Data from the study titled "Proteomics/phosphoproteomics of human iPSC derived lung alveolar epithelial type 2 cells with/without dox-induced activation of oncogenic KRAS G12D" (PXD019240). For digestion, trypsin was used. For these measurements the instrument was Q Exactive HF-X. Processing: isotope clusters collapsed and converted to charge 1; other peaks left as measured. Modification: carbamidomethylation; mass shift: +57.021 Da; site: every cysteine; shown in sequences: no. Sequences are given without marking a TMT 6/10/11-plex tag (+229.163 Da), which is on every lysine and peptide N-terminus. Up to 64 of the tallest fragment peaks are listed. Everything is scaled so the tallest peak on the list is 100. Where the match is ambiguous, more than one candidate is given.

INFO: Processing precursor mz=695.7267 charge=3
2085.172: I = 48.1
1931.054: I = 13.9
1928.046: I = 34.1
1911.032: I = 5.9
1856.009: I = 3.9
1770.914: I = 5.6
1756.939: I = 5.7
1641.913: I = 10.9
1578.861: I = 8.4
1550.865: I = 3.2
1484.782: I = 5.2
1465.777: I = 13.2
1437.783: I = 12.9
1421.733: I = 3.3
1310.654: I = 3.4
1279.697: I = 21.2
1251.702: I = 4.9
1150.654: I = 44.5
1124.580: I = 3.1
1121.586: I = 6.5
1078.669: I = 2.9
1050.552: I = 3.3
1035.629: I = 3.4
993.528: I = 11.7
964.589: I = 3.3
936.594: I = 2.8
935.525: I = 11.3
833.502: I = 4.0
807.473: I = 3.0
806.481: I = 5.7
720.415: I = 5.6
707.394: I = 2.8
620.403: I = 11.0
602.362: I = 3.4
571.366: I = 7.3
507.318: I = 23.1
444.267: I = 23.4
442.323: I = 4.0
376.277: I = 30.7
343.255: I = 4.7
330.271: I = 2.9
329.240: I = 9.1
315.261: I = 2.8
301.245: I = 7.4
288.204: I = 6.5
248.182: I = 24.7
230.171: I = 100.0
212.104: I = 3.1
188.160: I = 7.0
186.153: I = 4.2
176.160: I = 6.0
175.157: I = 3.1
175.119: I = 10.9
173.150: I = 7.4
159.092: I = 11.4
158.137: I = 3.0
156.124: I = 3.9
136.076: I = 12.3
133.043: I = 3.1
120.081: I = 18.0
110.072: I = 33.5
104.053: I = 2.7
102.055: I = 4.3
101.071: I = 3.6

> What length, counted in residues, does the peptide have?
Residue count: 11.

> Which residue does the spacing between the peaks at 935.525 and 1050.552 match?
It works out to 115.027, which fits aspartate (D) (residue mass 115.027).

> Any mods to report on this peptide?
No modification to report.

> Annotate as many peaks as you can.
* 376.28 = y1
* 507.32 = y2
* 620.40 = y3
* 806.48 = y4
* 935.53 = y5
* 1050.55 = y6
* 1121.59 = y7
* 1641.91 = y9
* 1756.94 = y10
* 329.24 = b1
* 444.27 = b2
* 964.59 = b4
* 1035.63 = b5
* 1150.65 = b6
* 1279.70 = b7
* 1465.78 = b8
* 1578.86 = b9
* 301.25 = a1
* 936.59 = a4
* 1251.70 = a7
* 1437.78 = a8
* 1550.87 = a9
* 2085.17 = precursor
* 707.39 = internal-DYKA
* 102.06 = imm E
* 104.05 = imm M
* 136.08 = imm Y
* 159.09 = imm W
* 230.17 = tag ion

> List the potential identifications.
VDYKADEWLMK
Reliability: almost certain

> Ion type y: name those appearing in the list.
y1, y2, y3, y4, y5, y6, y7, y9 and y10.

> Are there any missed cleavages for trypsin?
Yes, 1; the enzyme did not cut after K4.

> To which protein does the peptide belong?
Myosin-10 (MYH10, P35580), residues 584 to 594; the same sequence is also encoded elsewhere (other genes: 1).

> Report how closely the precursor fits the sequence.
The computed m/z is 695.7268; the error is therefore -0.1 ppm.